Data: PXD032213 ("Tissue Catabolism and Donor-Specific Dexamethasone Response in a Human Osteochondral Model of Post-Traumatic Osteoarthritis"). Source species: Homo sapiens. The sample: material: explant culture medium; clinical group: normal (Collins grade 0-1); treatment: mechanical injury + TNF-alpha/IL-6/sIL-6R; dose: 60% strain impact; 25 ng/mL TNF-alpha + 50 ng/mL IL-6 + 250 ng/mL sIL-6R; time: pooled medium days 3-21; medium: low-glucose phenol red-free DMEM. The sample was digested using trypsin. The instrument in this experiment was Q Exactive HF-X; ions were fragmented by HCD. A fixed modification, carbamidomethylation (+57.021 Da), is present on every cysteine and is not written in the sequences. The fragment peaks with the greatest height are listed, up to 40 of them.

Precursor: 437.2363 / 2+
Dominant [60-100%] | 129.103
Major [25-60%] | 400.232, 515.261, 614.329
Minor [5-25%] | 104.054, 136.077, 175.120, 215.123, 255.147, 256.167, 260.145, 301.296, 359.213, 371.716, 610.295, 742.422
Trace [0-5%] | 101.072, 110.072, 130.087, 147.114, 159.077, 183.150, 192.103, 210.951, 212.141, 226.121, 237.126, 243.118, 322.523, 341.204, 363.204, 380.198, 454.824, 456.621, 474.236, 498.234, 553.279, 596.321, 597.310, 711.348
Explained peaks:
y1: 175.120
y4: 400.232
y5: 515.261
y6: 614.329
y7: 742.422
y7²⁺: 371.716
b2: 260.145
b3: 359.213
b4: 474.236
y2-NH3: 255.147
y5-NH3: 498.234
y7-NH3²⁺: 363.204
b2-NH3: 243.118
b3-H2O: 341.204
internal GAP: 226.121
imm. M: 104.054
Sequences that fit: {"MKVN[Deamidated]GAPR": "99%"}
Mods: deamidation on N4
Formula: C36H64N12O11S
Monoisotopic mass: 872.4538 Da
Mass error: +4.8 ppm
Cleavages seen: 5 of 7
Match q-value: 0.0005
Species: Homo sapiens
Observed mass: 872.458 Da